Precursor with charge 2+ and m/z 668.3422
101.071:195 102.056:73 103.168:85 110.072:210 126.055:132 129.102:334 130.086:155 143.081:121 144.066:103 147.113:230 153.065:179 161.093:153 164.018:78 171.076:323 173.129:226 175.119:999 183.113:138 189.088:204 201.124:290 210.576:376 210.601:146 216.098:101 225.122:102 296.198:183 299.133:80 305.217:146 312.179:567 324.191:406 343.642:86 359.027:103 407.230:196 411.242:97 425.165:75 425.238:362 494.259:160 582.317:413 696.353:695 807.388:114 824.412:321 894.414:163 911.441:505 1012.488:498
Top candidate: [-17.0265]-QLVTSQNGNVHR (prob. 99%)
Calculated monoisotopic mass: 1334.6691 Da; Precursor error: +0.6 ppm; Intensity explained: 71%; Bond coverage: 8 of 11; Species: Cupriavidus necator; Residues the ladder does not order: Q1-L2, N7-N9
Peak assignments: 101.07: Imm-Q, 110.07: Imm-H, 161.09: int TS-CO, 171.08: int TS-H2O, 173.13: int VT-CO, 175.12: y1, 183.11: int VT-H2O, 189.09: int TS, 201.12: int VT, 216.10: int SQ, 225.12: b2, 296.20: a3, 312.18: y2, 324.19: b3, 407.23: b4-H2O, 411.24: y3, 425.24: b4, 494.26: b5-H2O, 696.35: y6, 807.39: y7-NH3, 824.41: y7, 894.41: y8-NH3, 911.44: y8, 1012.49: y9

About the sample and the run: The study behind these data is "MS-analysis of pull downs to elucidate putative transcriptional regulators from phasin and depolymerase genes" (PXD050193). The material is from Cupriavidus necator H16. Recorded for this sample: strain: Re2058/pCB113 (derived from H16); material: promoter pull-down eluate from crude protein extract; medium: mineral salts medium with canola oil and urea; treatment: promoter DNA pull-down. The digesting enzyme was trypsin. Analysis was carried out on Q Exactive HF. Fragment peaks have been charge-reduced to 1+ wherever their charge could be determined.